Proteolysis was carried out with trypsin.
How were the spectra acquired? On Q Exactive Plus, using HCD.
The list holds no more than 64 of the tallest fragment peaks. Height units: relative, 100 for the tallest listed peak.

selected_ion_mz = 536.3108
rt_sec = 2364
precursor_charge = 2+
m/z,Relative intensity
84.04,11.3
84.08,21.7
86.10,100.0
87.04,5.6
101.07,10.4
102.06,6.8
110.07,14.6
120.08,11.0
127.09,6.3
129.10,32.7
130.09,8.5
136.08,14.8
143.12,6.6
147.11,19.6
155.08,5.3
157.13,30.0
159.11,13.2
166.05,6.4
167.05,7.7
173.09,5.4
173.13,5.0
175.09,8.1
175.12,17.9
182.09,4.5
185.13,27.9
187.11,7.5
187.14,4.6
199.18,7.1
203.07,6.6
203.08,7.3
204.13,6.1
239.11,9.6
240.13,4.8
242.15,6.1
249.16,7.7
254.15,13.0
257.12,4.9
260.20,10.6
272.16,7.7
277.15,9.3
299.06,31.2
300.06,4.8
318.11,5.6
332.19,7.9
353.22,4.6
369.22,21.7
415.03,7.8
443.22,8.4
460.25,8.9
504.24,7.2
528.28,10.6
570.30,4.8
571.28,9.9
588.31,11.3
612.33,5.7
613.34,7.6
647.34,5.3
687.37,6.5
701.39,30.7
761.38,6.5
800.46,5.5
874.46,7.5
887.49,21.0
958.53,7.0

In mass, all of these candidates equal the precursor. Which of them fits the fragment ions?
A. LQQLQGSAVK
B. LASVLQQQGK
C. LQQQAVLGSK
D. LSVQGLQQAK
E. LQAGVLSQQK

Candidate B: LASVLQQQGK. Totals of matched b and y ions: 3 for A, 11 for B, 3 for C, 2 for D and 3 for E.

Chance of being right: 99%
Assigned peaks: y1 147.11, y2 204.13, y3 332.19, y4 460.25, y5 588.31, y6 701.39, y7 800.46, y8 887.49, y9 958.53, b2 185.13, b3 272.16, y1-H2O 129.10, y1-NH3 130.09, y2-NH3 187.11, y4-NH3 443.22, y5-NH3 571.28, b3-H2O 254.15, b4-H2O 353.22, a2 157.13, LQ internal 242.15, QQ internal 257.12, immonium Q-NH3 84.04, immonium K-NH3 84.08, immonium L/I 86.10, immonium Q 101.07